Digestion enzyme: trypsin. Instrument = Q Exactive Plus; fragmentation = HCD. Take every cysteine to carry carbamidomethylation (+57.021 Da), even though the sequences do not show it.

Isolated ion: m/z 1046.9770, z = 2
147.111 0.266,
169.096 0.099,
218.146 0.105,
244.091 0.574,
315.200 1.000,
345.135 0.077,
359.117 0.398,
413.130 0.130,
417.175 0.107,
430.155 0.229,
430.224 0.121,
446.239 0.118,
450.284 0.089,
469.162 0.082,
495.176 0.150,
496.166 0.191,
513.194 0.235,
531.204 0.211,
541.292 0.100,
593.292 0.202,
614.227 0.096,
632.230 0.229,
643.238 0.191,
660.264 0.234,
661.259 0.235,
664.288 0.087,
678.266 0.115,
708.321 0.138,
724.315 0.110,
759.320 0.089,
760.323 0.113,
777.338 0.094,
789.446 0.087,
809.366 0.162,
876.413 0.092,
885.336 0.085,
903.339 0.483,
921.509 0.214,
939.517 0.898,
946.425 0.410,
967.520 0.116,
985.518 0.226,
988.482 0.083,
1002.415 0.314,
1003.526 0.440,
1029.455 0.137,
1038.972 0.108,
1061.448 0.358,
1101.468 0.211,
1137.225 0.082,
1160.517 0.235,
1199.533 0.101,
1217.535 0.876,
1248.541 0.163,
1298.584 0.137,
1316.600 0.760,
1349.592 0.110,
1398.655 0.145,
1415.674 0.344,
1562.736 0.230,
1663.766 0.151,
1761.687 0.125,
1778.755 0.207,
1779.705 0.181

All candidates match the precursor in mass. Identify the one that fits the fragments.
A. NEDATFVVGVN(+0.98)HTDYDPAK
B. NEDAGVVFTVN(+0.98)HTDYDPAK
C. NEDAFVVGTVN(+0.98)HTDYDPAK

Chosen: A (NEDATFVVGVN(+0.98)HTDYDPAK). Matched fragment ions of the b and y series: 23 for A, 15 for B and 15 for C.

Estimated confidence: near certain
Peaks accounted for:
| m/z | ion |
|---|---|
| 147.11 | y(1) |
| 218.15 | y(2) |
| 315.20 | y(3) |
| 430.22 | y(4) |
| 593.29 | y(5) |
| 708.32 | y(6) |
| 809.37 | y(7) |
| 946.43 | y(8) |
| 1061.45 | y(9) |
| 1160.52 | y(10) |
| 1217.54 | y(11) |
| 1316.60 | y(12) |
| 1415.67 | y(13) |
| 1562.74 | y(14) |
| 1663.77 | y(15) |
| 244.09 | b(2) |
| 359.12 | b(3) |
| 430.16 | b(4) |
| 531.20 | b(5) |
| 678.27 | b(6) |
| 777.34 | b(7) |
| 876.41 | b(8) |
| 1778.76 | b(16) |
| 1199.53 | y(11)-H2O |
| 1298.58 | y(12)-H2O |
| 1398.66 | y(13)-NH3 |
| 413.13 | b(4)-NH3 |
| 513.19 | b(5)-H2O |
| 660.26 | b(6)-H2O |
| 759.32 | b(7)-H2O |
| 760.32 | b(7)-NH3 |
| 1761.69 | b(16)-NH3 |
| 169.10 | internal PA |
| 469.16 | internal N(+0.98)HTD |